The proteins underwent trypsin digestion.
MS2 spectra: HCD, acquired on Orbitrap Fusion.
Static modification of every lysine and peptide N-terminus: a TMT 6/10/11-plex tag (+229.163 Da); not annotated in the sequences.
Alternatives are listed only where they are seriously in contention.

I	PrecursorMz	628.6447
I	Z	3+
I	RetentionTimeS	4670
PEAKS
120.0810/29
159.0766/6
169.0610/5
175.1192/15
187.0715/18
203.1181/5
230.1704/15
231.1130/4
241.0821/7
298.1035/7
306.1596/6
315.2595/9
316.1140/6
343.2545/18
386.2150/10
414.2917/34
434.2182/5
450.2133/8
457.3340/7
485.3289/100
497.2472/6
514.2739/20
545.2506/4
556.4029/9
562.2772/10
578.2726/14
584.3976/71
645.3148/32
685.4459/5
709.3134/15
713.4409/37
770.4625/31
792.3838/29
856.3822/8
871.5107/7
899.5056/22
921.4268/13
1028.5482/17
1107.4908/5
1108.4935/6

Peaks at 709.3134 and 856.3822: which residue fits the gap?
The gap is 147.0688, which matches phenylalanine (F), residue mass 147.0684.

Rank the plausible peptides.
IAAVEGEEFM(+15.99)QQMR (confidence 0.98)

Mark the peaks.
m/z 120.0810: Imm-F
m/z 159.0766: int EG-CO
m/z 169.0610: int EG-H2O
m/z 175.1192: y1
m/z 187.0715: int EG
m/z 230.1704: cleaved tag
m/z 298.1035: int EGE-H2O
m/z 306.1596: y2
m/z 315.2595: a1
m/z 316.1140: int EGE
m/z 343.2545: b1
m/z 414.2917: b2
m/z 434.2182: y3
m/z 457.3340: a3
m/z 485.3289: b3
m/z 545.2506: y4-NH3
m/z 556.4029: a4
m/z 562.2772: y4
m/z 584.3976: b4
m/z 645.3148: y5-CH4SO
m/z 685.4459: a5
m/z 709.3134: y5
m/z 713.4409: b5
m/z 770.4625: b6
m/z 792.3838: y6-CH4SO
m/z 856.3822: y6
m/z 871.5107: a7
m/z 899.5056: b7
m/z 921.4268: y7-CH4SO
m/z 1028.5482: b8
m/z 1107.4908: y9-CH4SO
m/z 1108.4935: y9-CH4SO+i

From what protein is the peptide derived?
Stretchin-Mlck, isoform R (Strn-Mlck, A1ZA73), residues 416 to 429.

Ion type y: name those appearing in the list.
y1, y2, y3, y4, y5 and y6.